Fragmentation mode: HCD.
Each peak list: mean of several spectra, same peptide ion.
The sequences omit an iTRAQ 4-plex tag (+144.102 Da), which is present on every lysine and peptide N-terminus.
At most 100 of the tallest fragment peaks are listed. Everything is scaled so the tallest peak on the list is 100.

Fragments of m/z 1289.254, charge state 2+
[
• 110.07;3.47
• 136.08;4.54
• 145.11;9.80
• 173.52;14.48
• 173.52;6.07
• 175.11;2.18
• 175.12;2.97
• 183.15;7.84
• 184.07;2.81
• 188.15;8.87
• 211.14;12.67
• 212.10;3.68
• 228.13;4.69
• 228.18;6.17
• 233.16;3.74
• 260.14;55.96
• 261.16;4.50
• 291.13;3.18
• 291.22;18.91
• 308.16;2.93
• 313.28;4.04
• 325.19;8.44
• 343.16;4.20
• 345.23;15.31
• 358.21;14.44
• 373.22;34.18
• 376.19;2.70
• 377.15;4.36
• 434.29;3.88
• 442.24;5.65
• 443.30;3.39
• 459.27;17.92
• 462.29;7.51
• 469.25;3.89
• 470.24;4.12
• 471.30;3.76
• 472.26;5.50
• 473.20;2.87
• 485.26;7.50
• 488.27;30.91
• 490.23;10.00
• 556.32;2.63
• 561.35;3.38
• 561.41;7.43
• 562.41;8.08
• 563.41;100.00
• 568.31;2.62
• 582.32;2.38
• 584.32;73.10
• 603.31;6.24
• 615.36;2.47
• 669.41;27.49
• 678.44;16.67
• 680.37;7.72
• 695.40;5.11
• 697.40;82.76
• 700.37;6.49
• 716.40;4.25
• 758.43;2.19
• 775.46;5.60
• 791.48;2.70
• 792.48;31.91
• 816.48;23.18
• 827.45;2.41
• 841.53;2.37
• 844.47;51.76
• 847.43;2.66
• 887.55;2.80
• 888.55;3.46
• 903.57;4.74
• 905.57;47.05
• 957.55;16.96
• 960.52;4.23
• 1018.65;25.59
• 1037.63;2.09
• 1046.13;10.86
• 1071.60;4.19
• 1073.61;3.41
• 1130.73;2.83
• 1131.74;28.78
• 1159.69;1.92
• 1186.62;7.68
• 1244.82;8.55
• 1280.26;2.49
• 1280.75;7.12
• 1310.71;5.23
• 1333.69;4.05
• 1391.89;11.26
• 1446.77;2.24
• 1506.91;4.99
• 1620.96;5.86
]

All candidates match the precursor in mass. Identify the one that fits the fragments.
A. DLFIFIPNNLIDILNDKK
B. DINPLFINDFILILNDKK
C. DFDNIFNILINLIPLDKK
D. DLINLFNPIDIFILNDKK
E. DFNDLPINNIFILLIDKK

DINPLFINDFILILNDKK (B).

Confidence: 0.99
Identified fragments: y1 at 291.22; y2 at 563.41; y3 at 678.44; y4 at 792.48; y5 at 905.57; y6 at 1018.65; y7 at 1131.74; y8 at 1244.82; y9 at 1391.89; y10 at 1506.91; y11 at 1620.96; y15++ at 1046.13; y17++ at 1159.69; b1 at 260.14; b2 at 373.22; b4 at 584.32; b5 at 697.40; b6 at 844.47; b7 at 957.55; b8 at 1071.60; b9 at 1186.62; b10 at 1333.69; b11 at 1446.77; y4-NH3 at 775.46; y5-H2O at 887.55; y5-NH3 at 888.55; b3-H2O at 469.25; b3-NH3 at 470.24; b5-NH3 at 680.37; b6-NH3 at 827.45; a2 at 345.23; a3 at 459.27; a4 at 556.32; a5 at 669.41; a6 at 816.48; parent-H2O++ at 1280.26; parent-NH3++ at 1280.75; internal PL-CO at 183.15; internal PL at 211.14; internal NP at 212.10; internal IN at 228.13; internal LF-CO at 233.16; internal LF at 261.16; internal INP at 325.19; internal IND at 343.16; internal PLF at 358.21; internal DFI at 376.19; internal NDF at 377.15; internal PLFI at 471.30; internal NPLF at 472.26; internal FIND at 490.23; internal LNDK at 615.36; internal PLFIND at 700.37; intact tag at 145.11